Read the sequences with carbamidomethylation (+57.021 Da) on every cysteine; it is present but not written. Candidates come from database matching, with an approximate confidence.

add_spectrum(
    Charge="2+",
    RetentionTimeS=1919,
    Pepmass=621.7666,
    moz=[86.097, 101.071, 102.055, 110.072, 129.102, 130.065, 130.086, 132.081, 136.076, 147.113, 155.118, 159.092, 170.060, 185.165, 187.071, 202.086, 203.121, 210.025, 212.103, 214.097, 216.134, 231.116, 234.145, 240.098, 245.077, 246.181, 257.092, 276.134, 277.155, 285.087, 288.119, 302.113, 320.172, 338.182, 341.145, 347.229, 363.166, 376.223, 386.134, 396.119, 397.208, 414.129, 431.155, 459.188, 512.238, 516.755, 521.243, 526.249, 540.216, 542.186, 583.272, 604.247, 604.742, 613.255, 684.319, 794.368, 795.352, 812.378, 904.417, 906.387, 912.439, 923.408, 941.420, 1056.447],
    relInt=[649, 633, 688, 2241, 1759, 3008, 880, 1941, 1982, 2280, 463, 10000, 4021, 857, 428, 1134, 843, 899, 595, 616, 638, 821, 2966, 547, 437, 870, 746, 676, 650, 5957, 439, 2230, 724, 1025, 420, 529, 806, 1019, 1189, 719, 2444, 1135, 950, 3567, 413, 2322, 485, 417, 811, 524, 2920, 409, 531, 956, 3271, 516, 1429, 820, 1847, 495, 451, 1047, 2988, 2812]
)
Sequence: WDEQTGEYSK (99%)
PTMs: none
Molecular formula: C54H75N13O21
Precursor error: -1.1 ppm
Matched intensity: 50%
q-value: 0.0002
Matched peaks: imm(Q) (101.07) | imm(E) (102.06) | y1-H2O (129.10) | y1-NH3 (130.09) | imm(Y) (136.08) | y1 (147.11) | imm(W) (159.09) | int. GE (187.07) | y2-H2O (216.13) | y2 (234.15) | int. DE (245.08) | int. TGE (288.12) | b2 (302.11) | y3 (397.21) | b3 (431.16) | y4 (526.25) | b4-NH3 (542.19) | y5 (583.27) | parent-NH3^2 (613.26) | y6 (684.32) | y7-H2O (794.37) | y7-NH3 (795.35) | y7 (812.38) | y8-H2O (923.41) | y8 (941.42) | y9 (1056.45)

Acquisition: Sample source (organism): Porites lobata. Reciprocal transplant experiment with lobe coral colonies from a polluted nearshore site and a less polluted offshore site, testing whether the populations are locally adapted. Fragments of three colonies per population were back- or cross-transplanted for 30 days (4 origin-by-site treatments) and the coral host proteome was compared. Coral host S9 fraction in 6 M urea, centrifuged to remove zooxanthellae; reduced, alkylated, trypsin-digested; nanoLC C18 (5-35% acetonitrile, 90 min) on Q Exactive, top-20 DDA, triplicate injections, QC every 5th injection. The sample: material: coral fragment; extract: host S9 post-mitochondrial protein fraction, tryptic digest. For digestion, trypsin was used. MS/MS on Q Exactive, fragmentation by HCD.